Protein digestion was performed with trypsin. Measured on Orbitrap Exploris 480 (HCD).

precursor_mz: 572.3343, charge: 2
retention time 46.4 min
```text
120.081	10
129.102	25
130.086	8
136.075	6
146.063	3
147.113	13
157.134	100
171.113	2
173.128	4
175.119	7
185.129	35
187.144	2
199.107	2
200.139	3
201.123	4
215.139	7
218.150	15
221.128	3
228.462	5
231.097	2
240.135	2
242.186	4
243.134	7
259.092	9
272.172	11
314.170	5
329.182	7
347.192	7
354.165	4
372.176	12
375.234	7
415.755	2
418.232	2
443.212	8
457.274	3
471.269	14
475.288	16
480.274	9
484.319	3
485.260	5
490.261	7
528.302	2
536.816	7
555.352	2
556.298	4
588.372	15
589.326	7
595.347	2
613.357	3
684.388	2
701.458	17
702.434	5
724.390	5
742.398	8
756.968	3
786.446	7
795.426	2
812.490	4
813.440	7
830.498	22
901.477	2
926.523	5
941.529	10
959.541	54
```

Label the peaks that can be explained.
157.134 is a2 | 959.541 is y8 | 185.129 is b2 | 129.102 is y1-H2O | 830.498 is y7 | 701.458 is y6 | 475.288 is y4 | 588.372 is y5 | 218.150 is y2 | 471.269 is y8-H2O++ | 147.113 is y1 | 372.176 is internal IEE | 941.529 is y8-H2O | 259.092 is internal EE | 480.274 is y8++ | 443.212 is b4 | 130.086 is y1-NH3 | 243.134 is internal IE | 329.182 is y3-H2O | 215.139 is internal IE-CO | 536.816 is y9++ | 347.192 is y3 | 314.170 is b3 | 926.523 is b8 | 485.260 is internal IEEL | 556.298 is b5 | 812.490 is y7-H2O | 354.165 is internal IEE-H2O | 201.123 is y2-NH3 | 242.186 is internal LK | 457.274 is y4-H2O | 200.139 is y2-H2O | 231.097 is internal EE-CO | 415.755 is y7++ | 528.302 is y9-NH3++

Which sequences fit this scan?
AIEELLKEAK (99%)